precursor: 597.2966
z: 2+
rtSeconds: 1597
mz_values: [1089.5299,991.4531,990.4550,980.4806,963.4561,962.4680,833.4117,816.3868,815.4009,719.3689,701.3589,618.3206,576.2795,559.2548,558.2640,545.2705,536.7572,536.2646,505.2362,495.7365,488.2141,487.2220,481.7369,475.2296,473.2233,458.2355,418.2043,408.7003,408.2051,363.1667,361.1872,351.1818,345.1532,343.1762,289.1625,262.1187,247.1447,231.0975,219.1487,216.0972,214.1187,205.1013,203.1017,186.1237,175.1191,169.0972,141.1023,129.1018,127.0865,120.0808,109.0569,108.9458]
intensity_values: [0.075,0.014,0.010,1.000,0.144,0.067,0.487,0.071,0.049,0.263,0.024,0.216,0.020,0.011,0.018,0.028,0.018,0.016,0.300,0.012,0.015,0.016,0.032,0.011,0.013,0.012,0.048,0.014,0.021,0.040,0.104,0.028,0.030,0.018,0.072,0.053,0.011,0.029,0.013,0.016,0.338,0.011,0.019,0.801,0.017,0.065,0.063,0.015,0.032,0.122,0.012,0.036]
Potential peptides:
1. NVFNTISEGGR: 0.90
Mods: none
Elemental formula: C50H80N16O18
Calculated mass: 1192.5836 Da
Bond coverage: 8 of 10
From protein: Cytochrome c class I (Celly_2052, F0RE99)
Location: 235-245
Taxon: Cellulophaga lytica
Residues the ladder does not order: N1-V2
Peaks accounted for: 120.08 immonium F | 175.12 y1 | 186.12 a2 | 214.12 b2 | 216.10 int NT | 219.15 int VF-CO | 247.14 int VF | 262.12 int FN | 289.16 y3 | 343.18 b3-H2O | 345.15 int FNT-H2O | 351.18 y7-H2O²⁺ | 361.19 b3 | 363.17 int FNT | 408.21 y8-H2O²⁺ | 408.70 y8-NH3²⁺ | 418.20 y4 | 475.23 b4 | 481.74 y9-H2O²⁺ | 487.22 y5-H2O | 488.21 y5-NH3 | 505.24 y5 | 558.26 b5-H2O | 559.25 b5-NH3 | 576.28 b5 | 618.32 y6 | 701.36 y7-H2O | 719.37 y7 | 815.40 y8-H2O | 816.39 y8-NH3 | 833.41 y8 | 963.46 y9-NH3 | 980.48 y9

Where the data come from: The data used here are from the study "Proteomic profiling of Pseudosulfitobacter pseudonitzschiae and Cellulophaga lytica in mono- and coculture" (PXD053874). The study's record names Cellulophaga lytica and Pseudosulfitobacter pseudonitzschiae. Experimental condition: material: cells from agar colonies; medium: RMAR agar (1.2% agar). The peptides come from proteins digested with trypsin. Spectra were acquired by HCD fragmentation; the instrument was Orbitrap Exploris 480.